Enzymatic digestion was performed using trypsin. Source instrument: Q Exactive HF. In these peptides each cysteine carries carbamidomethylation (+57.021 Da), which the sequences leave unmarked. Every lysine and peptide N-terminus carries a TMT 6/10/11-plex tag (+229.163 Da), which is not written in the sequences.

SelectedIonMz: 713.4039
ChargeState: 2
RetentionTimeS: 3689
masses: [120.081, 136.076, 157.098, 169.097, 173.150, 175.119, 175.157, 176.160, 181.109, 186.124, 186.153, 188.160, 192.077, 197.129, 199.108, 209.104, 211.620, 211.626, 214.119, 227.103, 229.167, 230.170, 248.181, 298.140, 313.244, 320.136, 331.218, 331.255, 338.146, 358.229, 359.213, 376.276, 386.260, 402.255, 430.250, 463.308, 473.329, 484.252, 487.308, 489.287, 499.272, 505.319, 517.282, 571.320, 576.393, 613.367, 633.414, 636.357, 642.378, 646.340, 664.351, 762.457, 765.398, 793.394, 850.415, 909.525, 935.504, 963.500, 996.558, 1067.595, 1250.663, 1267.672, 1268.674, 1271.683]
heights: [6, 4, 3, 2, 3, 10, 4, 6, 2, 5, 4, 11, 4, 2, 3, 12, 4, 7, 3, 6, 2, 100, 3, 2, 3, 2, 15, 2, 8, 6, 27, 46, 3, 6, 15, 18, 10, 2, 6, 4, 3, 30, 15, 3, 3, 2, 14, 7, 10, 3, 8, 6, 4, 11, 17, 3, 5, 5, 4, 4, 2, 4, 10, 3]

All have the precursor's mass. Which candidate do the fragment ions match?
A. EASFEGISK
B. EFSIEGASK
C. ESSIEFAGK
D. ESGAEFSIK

EASFEGISK, choice A. The matched b and y ions number 15 for A, 5 for B, 3 for C and 5 for D.

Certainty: 99%
Assigned peaks:
- y1 +K, 376.276
- y2 +S, 463.308
- y3 +I, 576.393
- y4 +G, 633.414
- y5 +E, 762.457
- y6 +F, 909.525
- y7 +S, 996.558
- y8 +A, 1067.595
- b1 +E, 359.213
- b2 +A, 430.250
- b3 +S, 517.282
- b4 +F, 664.351
- b5 +E, 793.394
- b6 +G, 850.415
- b7 +I, 963.500
- b3-H2O, 499.272
- b4-H2O, 646.340
- a1, 331.218
- a2, 402.255
- a3, 489.287
- a4, 636.357
- a5, 765.398
- a7, 935.504
- immonium F, 120.081
- tag ion, 230.170